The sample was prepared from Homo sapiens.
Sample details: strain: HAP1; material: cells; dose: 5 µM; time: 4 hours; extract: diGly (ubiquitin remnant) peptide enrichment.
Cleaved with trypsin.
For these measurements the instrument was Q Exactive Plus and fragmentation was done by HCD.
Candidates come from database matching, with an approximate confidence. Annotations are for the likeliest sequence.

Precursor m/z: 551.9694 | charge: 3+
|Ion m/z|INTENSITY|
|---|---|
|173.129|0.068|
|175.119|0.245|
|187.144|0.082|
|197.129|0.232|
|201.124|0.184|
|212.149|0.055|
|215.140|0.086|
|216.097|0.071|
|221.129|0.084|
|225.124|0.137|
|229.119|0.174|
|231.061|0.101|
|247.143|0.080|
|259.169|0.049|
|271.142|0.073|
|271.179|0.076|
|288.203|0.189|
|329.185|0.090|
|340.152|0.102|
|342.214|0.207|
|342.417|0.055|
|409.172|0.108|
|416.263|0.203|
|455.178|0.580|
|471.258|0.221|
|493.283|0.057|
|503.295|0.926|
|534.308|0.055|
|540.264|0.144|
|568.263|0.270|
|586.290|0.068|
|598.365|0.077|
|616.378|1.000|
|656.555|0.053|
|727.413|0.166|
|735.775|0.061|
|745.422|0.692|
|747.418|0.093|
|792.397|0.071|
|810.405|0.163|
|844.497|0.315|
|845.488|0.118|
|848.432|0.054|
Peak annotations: y1 at 175.12, y2 at 288.20, y3 at 416.26, y4 at 503.30, y5 at 616.38, y6 at 745.42, y7 at 844.50, b2 at 225.12, b3 at 340.15, b4 at 455.18, b5 at 568.26, b6 at 810.41, y2-NH3 at 271.18, y5-H2O at 598.37, y6-H2O at 727.41, b6-H2O at 792.40, a2 at 197.13, a5 at 540.26, int. LS-CO at 173.13, int. LS at 201.12, int. SQ at 216.10, int. LD at 229.12, int. DD at 231.06, int. LSQ at 329.19, int. K[GG]V at 342.21, int. DLK[GG] at 471.26
Assignment: [Gln->pyro-Glu]-QLDDLK[GG]VELSQLR
Confidence: high, 99%
Calculated monoisotopic mass: 1652.8733 Da; Matched intensity: 84%; Bond coverage: 11 of 12; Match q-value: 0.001; Precursor neutral mass: 1652.886 Da; Order not fixed by the main ion series: Q1-L2